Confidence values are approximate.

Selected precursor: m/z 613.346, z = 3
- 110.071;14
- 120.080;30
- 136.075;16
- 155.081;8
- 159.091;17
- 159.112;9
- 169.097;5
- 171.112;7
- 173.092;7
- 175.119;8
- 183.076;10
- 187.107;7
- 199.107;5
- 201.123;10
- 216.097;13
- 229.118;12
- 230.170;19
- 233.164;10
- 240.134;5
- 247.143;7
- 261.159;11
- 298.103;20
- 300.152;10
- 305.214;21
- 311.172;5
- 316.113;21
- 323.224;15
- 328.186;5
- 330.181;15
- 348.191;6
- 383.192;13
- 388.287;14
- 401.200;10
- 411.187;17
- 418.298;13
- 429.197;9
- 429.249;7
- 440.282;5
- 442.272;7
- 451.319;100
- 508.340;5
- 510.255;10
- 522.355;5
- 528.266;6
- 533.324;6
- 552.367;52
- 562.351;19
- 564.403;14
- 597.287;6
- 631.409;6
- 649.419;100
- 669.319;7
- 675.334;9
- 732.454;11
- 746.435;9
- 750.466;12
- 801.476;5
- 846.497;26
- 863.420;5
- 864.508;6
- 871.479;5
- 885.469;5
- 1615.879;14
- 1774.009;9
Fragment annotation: 451.319 = y1, 552.367 = y2, 649.419 = y3, 750.466 = y4, 864.508 = y5, 316.113 = b3, 429.197 = b4, 528.266 = b5, 675.334 = b6, 631.409 = y3-H2O, 732.454 = y4-H2O, 846.497 = y5-H2O, 183.076 = b2-H2O, 298.103 = b3-H2O, 411.187 = b4-H2O, 510.255 = b5-H2O, 173.092 = a2, 401.200 = a4, 159.112 = internal SV-CO, 169.097 = internal SV-H2O, 171.112 = internal TP-CO, 187.107 = internal SV, 199.107 = internal TP, 201.123 = internal IS, 216.097 = internal NT, 229.118 = internal DL, 233.164 = internal FI-CO, 247.143 = internal VF, 261.159 = internal FI, 328.186 = internal DLV, 330.181 = internal FIS-H2O, 348.191 = internal FIS, 120.080 = F immonium, 305.214 = cleaved tag
Top candidate: EADLVFISVNTPTK[TMTpro] - 99%
Calculated mass: 1837.0158 Da
Matched intensity: 68%
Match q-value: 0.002
Source protein: UDP-glucose 6-dehydrogenase (Ugdh, O70475)
Protein's organism: Mus musculus
Order not fixed by the main ion series: E1-D3, I7-V9

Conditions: The sample under study is from Mus musculus. The sample: material: chondrocytes; extract: total protein (unenriched); fraction: 12. The proteins were cleaved with trypsin. Acquisition was done on Orbitrap Fusion Lumos.